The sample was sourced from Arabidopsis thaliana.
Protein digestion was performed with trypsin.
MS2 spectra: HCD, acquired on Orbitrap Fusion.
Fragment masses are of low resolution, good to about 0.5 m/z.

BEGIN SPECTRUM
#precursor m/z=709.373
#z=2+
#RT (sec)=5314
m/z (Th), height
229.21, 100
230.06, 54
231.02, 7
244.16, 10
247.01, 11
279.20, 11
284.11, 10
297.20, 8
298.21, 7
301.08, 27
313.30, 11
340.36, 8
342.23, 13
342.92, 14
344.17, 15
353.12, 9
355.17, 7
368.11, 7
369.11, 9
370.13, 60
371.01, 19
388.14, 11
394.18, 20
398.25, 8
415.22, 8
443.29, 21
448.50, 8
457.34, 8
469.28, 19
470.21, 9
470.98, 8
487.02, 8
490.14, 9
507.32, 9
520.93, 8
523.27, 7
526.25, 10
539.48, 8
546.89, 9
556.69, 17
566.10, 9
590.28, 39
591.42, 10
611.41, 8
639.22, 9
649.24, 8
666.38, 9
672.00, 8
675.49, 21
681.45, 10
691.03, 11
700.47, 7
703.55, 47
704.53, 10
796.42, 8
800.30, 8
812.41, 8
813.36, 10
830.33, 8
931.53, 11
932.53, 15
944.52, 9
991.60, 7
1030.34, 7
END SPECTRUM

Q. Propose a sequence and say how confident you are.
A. NDASVPVFVM(+15.99)LPL, 99%

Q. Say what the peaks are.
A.
| m/z | ion |
|---|---|
| 229.21 | y2 |
| 284.11 | b3-NH3 |
| 301.08 | b3 |
| 342.23 | y3 |
| 370.13 | b4-H2O |
| 371.01 | b4-H2O isotope |
| 388.14 | b4 |
| 469.28 | b5-H2O |
| 666.38 | b7-NH3 |
| 700.47 | prec-H2O++ |
| 812.41 | b8-H2O |
| 813.36 | b8-NH3 |
| 830.33 | b8 |
| 931.53 | y8 |

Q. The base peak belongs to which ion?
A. Ion: y2. m/z: 229.21. Corresponds to the last 2 residues (PL), charge 1+.

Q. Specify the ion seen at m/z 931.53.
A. That peak, m/z 931.53, is y8: the last 8 residues (PVFVMLPL), charge 1+.